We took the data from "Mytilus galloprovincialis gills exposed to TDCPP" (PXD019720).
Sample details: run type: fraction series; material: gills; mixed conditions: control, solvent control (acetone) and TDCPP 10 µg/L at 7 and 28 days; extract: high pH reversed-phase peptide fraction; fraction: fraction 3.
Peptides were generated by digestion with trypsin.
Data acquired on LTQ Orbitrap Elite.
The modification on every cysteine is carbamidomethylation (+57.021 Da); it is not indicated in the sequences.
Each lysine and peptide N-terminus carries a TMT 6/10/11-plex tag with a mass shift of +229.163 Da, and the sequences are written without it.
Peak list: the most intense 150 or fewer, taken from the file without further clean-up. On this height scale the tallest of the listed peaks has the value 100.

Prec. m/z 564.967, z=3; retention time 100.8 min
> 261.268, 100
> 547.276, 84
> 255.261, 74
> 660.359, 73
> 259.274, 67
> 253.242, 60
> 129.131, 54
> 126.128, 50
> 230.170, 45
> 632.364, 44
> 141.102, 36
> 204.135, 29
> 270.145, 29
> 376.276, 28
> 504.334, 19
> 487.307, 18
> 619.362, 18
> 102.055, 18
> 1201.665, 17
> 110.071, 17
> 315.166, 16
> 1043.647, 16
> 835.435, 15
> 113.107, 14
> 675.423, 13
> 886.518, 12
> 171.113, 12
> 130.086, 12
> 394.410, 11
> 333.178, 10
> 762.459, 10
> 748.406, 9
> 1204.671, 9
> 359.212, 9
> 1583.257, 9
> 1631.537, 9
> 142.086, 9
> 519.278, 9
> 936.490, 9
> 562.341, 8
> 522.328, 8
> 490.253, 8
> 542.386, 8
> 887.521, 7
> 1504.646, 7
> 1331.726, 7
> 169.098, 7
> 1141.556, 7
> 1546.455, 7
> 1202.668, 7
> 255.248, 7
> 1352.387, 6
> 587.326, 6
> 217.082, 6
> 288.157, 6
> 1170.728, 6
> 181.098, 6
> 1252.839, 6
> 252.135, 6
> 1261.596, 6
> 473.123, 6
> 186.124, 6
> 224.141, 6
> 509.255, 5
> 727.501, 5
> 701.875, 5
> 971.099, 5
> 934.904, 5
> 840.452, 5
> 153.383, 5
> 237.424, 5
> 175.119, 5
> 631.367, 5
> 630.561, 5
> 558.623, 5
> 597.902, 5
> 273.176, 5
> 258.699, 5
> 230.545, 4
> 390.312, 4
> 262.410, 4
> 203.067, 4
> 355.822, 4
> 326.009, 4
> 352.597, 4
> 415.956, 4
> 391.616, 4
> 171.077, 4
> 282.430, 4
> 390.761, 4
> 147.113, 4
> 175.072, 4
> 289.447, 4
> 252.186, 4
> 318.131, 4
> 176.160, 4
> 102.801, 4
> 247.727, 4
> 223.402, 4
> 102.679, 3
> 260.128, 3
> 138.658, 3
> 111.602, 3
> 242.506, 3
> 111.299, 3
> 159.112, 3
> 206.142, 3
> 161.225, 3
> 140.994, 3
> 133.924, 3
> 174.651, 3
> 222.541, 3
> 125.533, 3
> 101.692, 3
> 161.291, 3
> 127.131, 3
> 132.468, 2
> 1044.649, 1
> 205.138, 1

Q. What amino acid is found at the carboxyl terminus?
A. K = lysine.

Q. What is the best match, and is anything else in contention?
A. EMGLPTSEDQK
P(correct): 99%
Alternatives: none found

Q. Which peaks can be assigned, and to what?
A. 102.06 immonium E | 126.13 reporter | 127.13 reporter | 129.13 reporter | 230.17 tag ion | 318.13 int. TSE | 359.21 b1 | 376.28 y1 | 487.31 y2-NH3 | 490.25 b2 | 504.33 y2 | 519.28 a3 | 547.28 b3 | 619.36 y3 | 632.36 a4 | 660.36 b4 | 748.41 y4 | 835.44 y5 | 840.45 b6-H2O | 936.49 y6